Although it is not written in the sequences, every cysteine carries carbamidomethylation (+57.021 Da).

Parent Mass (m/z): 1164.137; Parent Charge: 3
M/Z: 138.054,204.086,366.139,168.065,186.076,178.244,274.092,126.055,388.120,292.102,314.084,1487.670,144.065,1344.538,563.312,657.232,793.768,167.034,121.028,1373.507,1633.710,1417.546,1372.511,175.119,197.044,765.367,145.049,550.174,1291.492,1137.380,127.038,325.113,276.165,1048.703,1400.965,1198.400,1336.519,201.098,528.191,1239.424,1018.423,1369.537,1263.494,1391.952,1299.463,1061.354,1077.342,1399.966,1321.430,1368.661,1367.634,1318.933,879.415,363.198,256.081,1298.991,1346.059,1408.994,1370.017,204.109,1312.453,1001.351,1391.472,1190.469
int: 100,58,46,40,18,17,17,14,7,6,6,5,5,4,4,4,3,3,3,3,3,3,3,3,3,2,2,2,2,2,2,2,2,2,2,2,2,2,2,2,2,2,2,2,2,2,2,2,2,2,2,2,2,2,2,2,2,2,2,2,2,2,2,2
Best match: unidentified
Observed mass: 3489.389 Da

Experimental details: This one is from Homo sapiens. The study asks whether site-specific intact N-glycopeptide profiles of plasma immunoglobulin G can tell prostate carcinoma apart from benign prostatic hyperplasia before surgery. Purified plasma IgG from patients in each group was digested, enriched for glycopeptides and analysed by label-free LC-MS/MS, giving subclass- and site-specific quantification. Conditions of this sample: material: blood plasma, purified IgG; clinical group: benign prostatic hyperplasia; extract: HILIC N-glycopeptide enrichment. Cleaved with trypsin. The instrument in this experiment was Orbitrap Fusion Lumos; ions were fragmented by HCD.